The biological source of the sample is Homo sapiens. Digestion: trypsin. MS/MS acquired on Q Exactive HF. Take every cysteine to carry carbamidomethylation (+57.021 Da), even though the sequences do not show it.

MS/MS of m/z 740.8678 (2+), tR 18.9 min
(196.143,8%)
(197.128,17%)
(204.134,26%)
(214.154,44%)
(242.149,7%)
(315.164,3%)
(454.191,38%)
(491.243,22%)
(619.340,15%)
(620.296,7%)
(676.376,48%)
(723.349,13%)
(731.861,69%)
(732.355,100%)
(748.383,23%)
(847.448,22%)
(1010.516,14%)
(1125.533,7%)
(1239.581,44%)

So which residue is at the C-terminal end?
Lysine, K.

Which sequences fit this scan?
QINDYVEKGTQ(+0.98)GK (confidence 95%)

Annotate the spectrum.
[(204.134, "y2"), (214.154, "a2"), (242.149, "b2"), (315.164, "y3-H2O"), (454.191, "b4-NH3"), (491.243, "y5"), (619.340, "y6"), (620.296, "y11²⁺"), (731.861, "prec-H2O²⁺"), (732.355, "prec-NH3²⁺"), (748.383, "y7"), (847.448, "y8"), (1010.516, "y9"), (1125.533, "y10"), (1239.581, "y11")]

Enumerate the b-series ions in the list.
b2.

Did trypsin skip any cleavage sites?
The chain stayed uncut after K8, which makes 1.

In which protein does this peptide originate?
Alpha-1-antitrypsin (SERPINA1, P01009), residues 180 to 192.